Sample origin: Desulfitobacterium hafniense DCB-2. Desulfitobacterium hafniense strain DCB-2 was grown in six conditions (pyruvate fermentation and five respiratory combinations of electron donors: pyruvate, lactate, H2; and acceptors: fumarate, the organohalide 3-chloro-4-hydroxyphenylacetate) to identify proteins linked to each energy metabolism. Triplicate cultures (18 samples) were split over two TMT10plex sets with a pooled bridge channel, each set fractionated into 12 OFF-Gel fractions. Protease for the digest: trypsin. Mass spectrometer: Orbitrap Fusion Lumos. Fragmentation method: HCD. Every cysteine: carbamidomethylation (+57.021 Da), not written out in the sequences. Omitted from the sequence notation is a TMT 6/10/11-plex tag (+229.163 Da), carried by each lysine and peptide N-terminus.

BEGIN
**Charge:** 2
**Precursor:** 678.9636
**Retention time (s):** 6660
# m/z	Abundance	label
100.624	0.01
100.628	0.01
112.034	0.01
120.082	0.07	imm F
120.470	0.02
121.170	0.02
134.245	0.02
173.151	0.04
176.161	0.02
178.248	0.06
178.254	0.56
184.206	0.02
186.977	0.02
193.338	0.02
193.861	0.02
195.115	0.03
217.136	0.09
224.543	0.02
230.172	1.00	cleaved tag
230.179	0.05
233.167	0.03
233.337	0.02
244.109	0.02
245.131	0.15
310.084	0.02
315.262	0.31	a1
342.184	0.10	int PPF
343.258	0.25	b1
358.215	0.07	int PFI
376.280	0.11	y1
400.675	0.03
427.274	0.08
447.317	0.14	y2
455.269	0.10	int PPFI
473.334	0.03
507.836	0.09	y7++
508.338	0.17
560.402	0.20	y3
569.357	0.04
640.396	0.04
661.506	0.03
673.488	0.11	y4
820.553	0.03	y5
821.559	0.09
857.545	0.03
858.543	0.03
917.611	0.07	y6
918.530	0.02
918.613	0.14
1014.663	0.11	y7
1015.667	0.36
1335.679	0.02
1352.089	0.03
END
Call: IPPFIIAK
Reliability: 0.99
Modifications: only the fixed ones; Chemical formula: C62[13C]8H115N11[15N]2O13; Matched intensity: 53%; Cleavages seen: 7 of 7; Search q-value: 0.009; Neutral mass: 1355.913 Da; Order not shown by the fragments: none